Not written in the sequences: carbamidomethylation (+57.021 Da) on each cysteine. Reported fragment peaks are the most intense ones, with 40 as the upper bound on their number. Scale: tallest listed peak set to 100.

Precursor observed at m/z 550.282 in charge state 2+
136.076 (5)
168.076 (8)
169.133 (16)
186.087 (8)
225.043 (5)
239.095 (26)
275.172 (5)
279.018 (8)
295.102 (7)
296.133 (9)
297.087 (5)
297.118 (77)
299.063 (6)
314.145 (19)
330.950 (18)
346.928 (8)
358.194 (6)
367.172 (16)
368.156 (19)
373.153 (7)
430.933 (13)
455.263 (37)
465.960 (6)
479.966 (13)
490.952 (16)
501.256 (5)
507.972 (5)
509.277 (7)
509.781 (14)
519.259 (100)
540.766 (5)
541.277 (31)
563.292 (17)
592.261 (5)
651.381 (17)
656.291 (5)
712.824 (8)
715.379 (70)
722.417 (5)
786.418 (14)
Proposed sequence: QGQAPVPM[+15.9949]QK
How sure: 0.99
Other possibilities: none
Mods: oxidation on M8; Chemical formula: C46H78N14O15S; Calculated monoisotopic mass: 1098.5492 Da; Intensity explained: 69%
Interpreted peaks: b2-H2O 168.076; b2 186.087; y2 275.172; b3-H2O 296.133; b3-NH3 297.118; b3 314.145; y6++ 358.194; b4-H2O 367.172; b4-NH3 368.156; int(PM[+15.9949]Q) 373.153; y4-CH4SO 455.263; y4 519.259; parent-H2O++ 541.277; b6-H2O 563.292; y6-CH4SO 651.381; y6 715.379; y7-CH4SO 722.417; y7 786.418

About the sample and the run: Species sampled: Homo sapiens. Cleaved with trypsin. Note that fragmentation was by HCD.